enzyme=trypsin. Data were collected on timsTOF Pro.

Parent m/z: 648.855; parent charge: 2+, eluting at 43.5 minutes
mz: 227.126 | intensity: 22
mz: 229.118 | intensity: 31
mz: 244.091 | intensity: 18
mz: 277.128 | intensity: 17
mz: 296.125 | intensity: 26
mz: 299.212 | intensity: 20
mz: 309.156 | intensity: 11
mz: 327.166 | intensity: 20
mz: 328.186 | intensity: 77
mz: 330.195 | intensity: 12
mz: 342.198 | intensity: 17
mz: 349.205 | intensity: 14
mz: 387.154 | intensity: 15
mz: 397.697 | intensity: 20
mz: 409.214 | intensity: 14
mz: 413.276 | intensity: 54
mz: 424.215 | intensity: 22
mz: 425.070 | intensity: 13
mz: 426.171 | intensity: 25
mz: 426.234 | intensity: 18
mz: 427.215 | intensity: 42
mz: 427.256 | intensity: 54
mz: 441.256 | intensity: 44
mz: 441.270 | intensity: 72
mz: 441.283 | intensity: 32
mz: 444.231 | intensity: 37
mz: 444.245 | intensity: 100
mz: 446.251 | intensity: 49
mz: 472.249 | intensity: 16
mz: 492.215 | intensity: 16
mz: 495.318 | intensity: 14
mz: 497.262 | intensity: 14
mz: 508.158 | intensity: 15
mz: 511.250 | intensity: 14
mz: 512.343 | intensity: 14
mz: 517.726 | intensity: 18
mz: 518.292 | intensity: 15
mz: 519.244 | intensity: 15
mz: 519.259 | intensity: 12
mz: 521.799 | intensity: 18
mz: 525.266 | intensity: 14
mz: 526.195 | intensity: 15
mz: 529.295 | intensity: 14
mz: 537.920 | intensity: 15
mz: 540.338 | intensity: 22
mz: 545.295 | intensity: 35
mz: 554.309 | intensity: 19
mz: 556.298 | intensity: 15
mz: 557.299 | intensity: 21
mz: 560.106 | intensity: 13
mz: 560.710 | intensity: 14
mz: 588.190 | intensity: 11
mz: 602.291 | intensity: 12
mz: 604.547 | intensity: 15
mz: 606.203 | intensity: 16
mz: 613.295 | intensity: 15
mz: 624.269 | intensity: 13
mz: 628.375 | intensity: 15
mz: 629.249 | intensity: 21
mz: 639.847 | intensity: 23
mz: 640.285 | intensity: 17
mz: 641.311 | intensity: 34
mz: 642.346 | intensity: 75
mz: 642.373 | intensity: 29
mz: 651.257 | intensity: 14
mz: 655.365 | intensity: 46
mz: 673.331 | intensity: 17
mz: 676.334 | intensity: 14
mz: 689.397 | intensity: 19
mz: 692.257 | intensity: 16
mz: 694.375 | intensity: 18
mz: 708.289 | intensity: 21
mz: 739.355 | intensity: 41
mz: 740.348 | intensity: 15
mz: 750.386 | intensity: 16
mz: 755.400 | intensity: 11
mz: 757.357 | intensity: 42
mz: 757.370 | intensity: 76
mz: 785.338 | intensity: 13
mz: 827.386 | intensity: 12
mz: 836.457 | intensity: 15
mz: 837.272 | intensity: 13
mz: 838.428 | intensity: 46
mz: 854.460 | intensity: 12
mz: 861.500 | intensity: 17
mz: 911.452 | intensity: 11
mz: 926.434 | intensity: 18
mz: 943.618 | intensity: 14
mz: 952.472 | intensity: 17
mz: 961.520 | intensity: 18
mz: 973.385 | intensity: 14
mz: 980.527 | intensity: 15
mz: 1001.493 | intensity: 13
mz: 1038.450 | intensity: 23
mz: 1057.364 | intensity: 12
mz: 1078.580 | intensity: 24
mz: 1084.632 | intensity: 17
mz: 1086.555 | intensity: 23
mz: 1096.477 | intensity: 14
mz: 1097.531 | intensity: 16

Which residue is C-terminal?
V = valine.

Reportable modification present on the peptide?
The answer is no.

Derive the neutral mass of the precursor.
The value is 1295.695 Da, the product of (m/z − 1.00728) and 2.

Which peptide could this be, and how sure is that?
{"VLDIVDPTPQTV": "high"}

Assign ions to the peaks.
* 444.25 = y4
* 545.30 = y5 +T
* 642.35 = y6 +P
* 757.37 = y7 +D
* 328.19 = b3 +VLD
* 441.27 = b4 +I
* 540.34 = b5 +V
* 655.37 = b6 +D
* 1078.58 = b10
* 426.23 = y4-18
* 427.22 = y4-17
* 739.36 = y7-18
* 740.35 = y7-17
* 838.43 = y8-18
* 413.28 = a4
* 512.34 = a5
* 639.85 = p-18^2
* 309.16 = internal TPQ-18
* 327.17 = internal TPQ
* 424.22 = internal PTPQ
* 525.27 = internal PTPQT

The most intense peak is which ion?
m/z: 444.245 | Ion: y4 | Description: the last 4 residues (PQTV), charge 1+

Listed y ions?
y4, y5, y6 and y7.